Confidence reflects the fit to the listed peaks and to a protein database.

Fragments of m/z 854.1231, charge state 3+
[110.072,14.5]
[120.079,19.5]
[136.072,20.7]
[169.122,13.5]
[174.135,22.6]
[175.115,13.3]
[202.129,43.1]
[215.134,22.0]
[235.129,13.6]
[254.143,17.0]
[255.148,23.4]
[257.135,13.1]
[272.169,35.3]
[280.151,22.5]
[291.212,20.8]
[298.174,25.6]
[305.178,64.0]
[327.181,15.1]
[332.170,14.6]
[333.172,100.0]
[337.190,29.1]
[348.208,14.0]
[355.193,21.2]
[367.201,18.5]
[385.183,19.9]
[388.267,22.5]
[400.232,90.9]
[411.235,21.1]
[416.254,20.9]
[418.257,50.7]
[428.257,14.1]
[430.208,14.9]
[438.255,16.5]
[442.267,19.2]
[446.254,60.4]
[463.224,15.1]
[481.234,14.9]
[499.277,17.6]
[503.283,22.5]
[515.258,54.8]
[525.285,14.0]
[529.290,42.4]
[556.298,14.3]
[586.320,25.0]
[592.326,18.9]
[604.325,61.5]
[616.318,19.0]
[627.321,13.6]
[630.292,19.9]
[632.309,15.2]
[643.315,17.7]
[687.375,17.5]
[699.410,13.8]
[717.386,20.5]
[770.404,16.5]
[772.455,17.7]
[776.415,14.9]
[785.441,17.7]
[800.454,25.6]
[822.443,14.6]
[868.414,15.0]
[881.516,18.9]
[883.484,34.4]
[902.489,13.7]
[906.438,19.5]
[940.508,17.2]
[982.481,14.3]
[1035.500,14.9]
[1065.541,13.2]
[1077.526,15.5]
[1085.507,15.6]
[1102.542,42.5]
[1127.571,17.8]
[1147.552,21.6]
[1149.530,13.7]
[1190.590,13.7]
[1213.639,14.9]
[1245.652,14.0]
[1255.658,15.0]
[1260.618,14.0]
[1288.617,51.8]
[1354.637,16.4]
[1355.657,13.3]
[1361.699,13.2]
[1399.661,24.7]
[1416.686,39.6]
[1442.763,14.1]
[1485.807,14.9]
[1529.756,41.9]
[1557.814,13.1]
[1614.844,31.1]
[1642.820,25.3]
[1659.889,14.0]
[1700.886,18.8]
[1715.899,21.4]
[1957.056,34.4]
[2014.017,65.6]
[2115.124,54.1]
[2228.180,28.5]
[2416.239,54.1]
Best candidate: [iTRAQ4plex]-GMLTGPVTILQWSFVRDDQPR
Estimated confidence: firm, 99%
Calculated mass: 2559.3390 Da
Protein: 5-methyltetrahydropteroyltriglutamate--homocysteine methyltransferase (metE, B5ELU7)
Location: 579-599
Measured neutral mass: 2559.347 Da
Ion assignments: [(272.169, "y2"), (400.232, "y3"), (515.258, "y4"), (630.292, "y5"), (1659.889, "y13"), (1957.056, "y16"), (2014.017, "y17"), (2115.124, "y18"), (2228.180, "y19"), (202.129, "b1"), (333.172, "b2"), (446.254, "b3"), (604.325, "b5"), (800.454, "b7"), (255.148, "y2-NH3"), (385.183, "y6-NH3(2+)"), (868.414, "y7-NH3"), (1102.542, "y9-NH3"), (1288.617, "y10-NH3"), (1416.686, "y11-NH3"), (1529.756, "y12-NH3"), (1642.820, "y13-NH3"), (529.290, "b4-H2O"), (586.320, "b5-H2O"), (883.484, "b8-H2O"), (174.135, "a1"), (305.178, "a2"), (418.257, "a3"), (772.455, "a7"), (120.079, "immonium F")]

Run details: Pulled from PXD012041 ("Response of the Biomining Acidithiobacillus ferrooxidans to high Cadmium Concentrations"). Sample origin: Acidithiobacillus ferrooxidans ATCC 53993. Experimental condition: strain: ATCC 53993; material: cells; itraq mix: control (114), adapted to 100 mM CdSO4 (115), 60 min shock in 75 mM CdSO4 (116). The proteins were cleaved with trypsin. Mass spectrometer: TripleTOF 5600.